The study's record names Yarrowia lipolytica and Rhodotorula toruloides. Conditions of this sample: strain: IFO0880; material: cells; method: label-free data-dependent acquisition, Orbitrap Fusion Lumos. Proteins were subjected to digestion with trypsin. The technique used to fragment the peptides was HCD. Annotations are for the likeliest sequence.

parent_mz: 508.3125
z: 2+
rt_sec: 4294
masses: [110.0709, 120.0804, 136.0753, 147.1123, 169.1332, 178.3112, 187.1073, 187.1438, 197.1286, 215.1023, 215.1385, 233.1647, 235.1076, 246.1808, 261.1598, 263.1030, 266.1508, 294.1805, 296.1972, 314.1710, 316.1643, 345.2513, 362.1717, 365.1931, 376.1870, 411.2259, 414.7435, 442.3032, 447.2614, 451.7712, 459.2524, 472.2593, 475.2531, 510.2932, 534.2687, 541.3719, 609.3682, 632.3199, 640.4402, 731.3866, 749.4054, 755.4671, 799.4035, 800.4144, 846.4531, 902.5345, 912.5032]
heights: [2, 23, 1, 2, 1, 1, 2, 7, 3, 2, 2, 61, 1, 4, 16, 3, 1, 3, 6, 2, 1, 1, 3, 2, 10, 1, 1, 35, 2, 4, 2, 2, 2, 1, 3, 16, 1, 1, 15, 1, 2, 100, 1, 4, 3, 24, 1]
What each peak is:
147.1123  y1 +K
246.1808  y2 +V
345.2513  y3 +V
442.3032  y4 +P
541.3719  y5 +V
640.4402  y6 +V
755.4671  y7 +D
902.5345  y8 +F
451.7712  y8++
261.1598  b2 +LF
376.1870  b3 +D
475.2531  b4 +V
233.1647  a2
447.2614  a4
169.1332  int VP-CO
187.1073  int DV-CO
197.1286  int VP
215.1023  int DV
235.1076  int FD-CO
263.1030  int FD
296.1972  int VVP
314.1710  int DVV
362.1717  int FDV
411.2259  int DVVP
120.0804  imm F
Assignment: LFDVVPVVK (very high, 99%)
PTMs: none
Theoretical neutral mass: 1014.6114 Da
Precursor mass error: -0.9 ppm
Backbone bonds with an ion: 8 of 8
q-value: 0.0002
Order not fixed by the main ion series: none